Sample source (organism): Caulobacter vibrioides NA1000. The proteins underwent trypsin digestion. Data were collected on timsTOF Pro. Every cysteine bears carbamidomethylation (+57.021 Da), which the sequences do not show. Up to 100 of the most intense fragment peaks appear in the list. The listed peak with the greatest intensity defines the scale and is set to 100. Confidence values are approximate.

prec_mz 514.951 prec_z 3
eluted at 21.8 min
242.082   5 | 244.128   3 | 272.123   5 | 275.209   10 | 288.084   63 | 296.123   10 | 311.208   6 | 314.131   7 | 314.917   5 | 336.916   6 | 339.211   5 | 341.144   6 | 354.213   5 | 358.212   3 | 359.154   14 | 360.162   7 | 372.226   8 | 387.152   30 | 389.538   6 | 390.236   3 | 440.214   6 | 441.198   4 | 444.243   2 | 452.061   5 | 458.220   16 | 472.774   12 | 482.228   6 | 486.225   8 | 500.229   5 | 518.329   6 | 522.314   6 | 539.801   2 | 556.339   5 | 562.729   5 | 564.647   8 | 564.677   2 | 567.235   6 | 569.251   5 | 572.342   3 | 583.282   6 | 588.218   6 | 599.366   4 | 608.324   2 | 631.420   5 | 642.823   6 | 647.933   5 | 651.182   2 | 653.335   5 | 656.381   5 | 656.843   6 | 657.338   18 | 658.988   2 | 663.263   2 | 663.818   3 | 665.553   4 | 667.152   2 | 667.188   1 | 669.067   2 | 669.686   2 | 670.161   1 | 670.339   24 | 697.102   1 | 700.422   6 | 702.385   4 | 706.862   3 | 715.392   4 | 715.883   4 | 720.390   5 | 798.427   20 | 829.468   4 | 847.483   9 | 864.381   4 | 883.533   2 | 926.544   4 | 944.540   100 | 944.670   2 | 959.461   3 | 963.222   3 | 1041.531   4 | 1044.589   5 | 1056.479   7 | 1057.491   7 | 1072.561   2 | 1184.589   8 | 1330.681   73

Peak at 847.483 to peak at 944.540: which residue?
Peak-to-peak difference 97.057; matches proline (P), residue mass 97.053.

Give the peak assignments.
244.128 [internal KD]; 272.123 [internal VN(deam)G]; 275.209 [y2]; 288.084 [internal N(deam)GD]; 372.226 [y3-H2O]; 387.152 [internal VN(deam)GD]; 390.236 [y3]; 441.198 [internal DVPE]; 444.243 [internal SLKD]; 472.774 [y8(2+)]; 482.228 [b5-H2O]; 500.229 [b5]; 518.329 [y4]; 522.314 [y9(2+)]; 608.324 [y11(2+)]; 631.420 [y5]; 656.843 [y12-H2O(2+)]; 657.338 [y12-NH3(2+)]; 670.339 [internal PESLKD]; 700.422 [y6-H2O]; 706.862 [y13-NH3(2+)]; 715.392 [y13(2+)]; 829.468 [y7-H2O]; 847.483 [y7]; 926.544 [y8-H2O]; 944.540 [y8]; 1330.681 [y12]

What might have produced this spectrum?
IVN(deam)GDVPESLKDKK
Conf.: 98%